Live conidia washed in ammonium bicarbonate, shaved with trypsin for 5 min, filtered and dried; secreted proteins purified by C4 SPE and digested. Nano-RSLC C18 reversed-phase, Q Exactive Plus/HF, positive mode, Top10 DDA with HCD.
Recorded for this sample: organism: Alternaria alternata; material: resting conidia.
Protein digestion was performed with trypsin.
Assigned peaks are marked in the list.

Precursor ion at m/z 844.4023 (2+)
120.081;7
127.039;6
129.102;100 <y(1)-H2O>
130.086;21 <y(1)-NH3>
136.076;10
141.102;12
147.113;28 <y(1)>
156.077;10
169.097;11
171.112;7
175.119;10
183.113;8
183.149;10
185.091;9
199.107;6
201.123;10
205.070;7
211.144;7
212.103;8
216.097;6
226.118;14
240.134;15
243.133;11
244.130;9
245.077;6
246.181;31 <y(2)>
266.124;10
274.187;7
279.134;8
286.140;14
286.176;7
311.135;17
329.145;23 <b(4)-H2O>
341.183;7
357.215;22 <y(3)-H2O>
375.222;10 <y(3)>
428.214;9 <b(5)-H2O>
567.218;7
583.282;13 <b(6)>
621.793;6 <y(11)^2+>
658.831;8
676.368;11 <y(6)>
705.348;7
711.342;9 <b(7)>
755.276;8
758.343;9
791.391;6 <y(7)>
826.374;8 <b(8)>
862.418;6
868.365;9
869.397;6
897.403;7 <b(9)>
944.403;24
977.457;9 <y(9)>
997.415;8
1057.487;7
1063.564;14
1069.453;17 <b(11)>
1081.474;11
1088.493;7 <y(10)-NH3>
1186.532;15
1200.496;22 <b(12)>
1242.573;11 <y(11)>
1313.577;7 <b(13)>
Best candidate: SGTTVHQDADGMIEVK, 99%
Modifications: none
Explained intensity: 48%
Precursor neutral mass: 1686.790 Da
Residues the ladder does not order: S1-V5